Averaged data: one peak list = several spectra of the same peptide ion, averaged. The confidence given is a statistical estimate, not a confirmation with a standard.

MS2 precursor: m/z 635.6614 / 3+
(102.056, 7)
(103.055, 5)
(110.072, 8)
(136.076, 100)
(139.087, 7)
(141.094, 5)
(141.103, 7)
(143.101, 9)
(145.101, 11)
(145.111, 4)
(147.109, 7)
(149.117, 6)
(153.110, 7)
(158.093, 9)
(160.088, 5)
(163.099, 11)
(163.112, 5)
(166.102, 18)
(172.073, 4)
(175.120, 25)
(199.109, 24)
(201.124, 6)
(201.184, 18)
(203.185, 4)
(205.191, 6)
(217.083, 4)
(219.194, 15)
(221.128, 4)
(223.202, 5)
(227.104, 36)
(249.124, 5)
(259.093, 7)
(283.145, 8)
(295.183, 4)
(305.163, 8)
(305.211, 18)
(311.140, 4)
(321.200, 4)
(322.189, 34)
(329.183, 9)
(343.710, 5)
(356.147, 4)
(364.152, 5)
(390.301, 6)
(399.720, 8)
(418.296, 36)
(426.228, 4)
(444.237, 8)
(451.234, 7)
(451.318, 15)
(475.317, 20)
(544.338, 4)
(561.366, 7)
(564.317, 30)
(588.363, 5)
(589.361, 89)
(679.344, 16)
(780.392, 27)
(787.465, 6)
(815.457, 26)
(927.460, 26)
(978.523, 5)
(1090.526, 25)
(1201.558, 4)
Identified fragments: 175.12 y1; 322.19 y2; 451.23 y3; 564.32 y4; 679.34 y5; 780.39 y6; 927.46 y7; 1090.53 y8; 418.30 b1; 475.32 b2; 589.36 b3; 815.46 b5; 978.52 b6; 158.09 y1-NH3; 305.16 y2-NH3; 1201.56 y9-H2O; 390.30 a1; 561.37 a3; 787.47 a5; 172.07 int GN; 199.11 int PE-CO; 217.08 int TD; 221.13 int FT-CO; 227.10 int PE; 249.12 int FT; 283.15 int YF-CO; 311.14 int YF; 364.15 int FTD; 102.06 E immonium; 136.08 Y immonium; 305.21 cleaved tag
Possible identities:
1. [+304.2054]-IGNPEYFTDIEFR - 99%
Mods: an iTRAQ 8-plex tag on the N-terminus
Monoisotopic mass: 1903.9623 Da
Protein: Protein UshA (ushA, P07024)
Residues: 178-190
Taxon: Escherichia coli

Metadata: Sample species: Escherichia coli. The data were collected using HCD fragmentation.